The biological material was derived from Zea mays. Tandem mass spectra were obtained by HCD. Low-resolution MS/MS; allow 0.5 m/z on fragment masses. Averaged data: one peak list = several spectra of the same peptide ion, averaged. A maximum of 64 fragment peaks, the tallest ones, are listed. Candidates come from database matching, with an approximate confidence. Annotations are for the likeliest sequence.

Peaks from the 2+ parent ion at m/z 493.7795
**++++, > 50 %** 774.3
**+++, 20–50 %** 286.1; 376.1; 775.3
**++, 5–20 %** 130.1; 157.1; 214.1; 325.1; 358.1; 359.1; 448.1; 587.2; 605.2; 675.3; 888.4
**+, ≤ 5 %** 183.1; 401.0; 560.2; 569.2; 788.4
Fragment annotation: y1-NH3 at 130.1, y3-H2O at 358.1, y3-NH3 or y6(2+) at 359.1, y3 at 376.1, y5-NH3 at 587.2, y7 at 774.3, y7+i at 775.3
Peptide call: VIGIDIDNK
Probability correct: 0.90
Calculated monoisotopic mass: 985.5444 Da; Share of listed intensity explained: 64%; Cleavages seen: 2 of 8; Source protein: Alcohol dehydrogenase class-3 (FDH, P93629); Location: 224-232; Taxon: Zea mays; Order not fixed by the main ion series: V1-I2, G3-I6, D7-K9